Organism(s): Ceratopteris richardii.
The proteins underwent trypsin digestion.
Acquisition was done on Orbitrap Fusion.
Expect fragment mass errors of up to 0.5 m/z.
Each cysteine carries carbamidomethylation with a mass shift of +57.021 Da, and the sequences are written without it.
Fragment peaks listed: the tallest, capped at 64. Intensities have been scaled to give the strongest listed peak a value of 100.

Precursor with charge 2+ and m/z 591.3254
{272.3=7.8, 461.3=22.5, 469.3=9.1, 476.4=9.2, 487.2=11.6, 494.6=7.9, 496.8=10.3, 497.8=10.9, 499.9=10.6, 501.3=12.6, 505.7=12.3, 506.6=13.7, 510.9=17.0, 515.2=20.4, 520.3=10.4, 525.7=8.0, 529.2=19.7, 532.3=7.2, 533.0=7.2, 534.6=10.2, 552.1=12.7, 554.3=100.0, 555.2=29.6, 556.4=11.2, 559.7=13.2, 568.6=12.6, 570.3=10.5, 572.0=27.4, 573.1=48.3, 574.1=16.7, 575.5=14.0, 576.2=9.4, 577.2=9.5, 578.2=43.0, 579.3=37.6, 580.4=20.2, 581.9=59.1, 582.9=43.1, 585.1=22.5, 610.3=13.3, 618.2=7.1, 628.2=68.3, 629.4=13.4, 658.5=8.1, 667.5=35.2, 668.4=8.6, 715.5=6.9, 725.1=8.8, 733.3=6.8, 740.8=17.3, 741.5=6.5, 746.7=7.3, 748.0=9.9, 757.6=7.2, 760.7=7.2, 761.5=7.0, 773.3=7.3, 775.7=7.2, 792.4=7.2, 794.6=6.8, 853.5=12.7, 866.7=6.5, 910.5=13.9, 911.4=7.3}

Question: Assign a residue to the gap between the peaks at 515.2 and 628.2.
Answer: Difference 113.0, in line with leucine or isoleucine (L/I) (residue mass 113.1).

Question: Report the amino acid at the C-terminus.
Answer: Arginine [R].

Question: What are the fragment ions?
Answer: 272.3 y2 +PR; 554.3 y5 +PGQ; 667.5 y6 +I; 853.5 y7 +W; 520.3 y9++ +VS; 515.2 b5; 628.2 b6 +I; 910.5 b9 +PGQ; 610.3 b6-H2O; 581.9 precursor-H2O++; 555.2 y5 13C; 629.4 b6 13C; 668.4 y6 13C; 911.4 b9 13C

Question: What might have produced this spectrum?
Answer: AAVSWIPGQPR (0.99)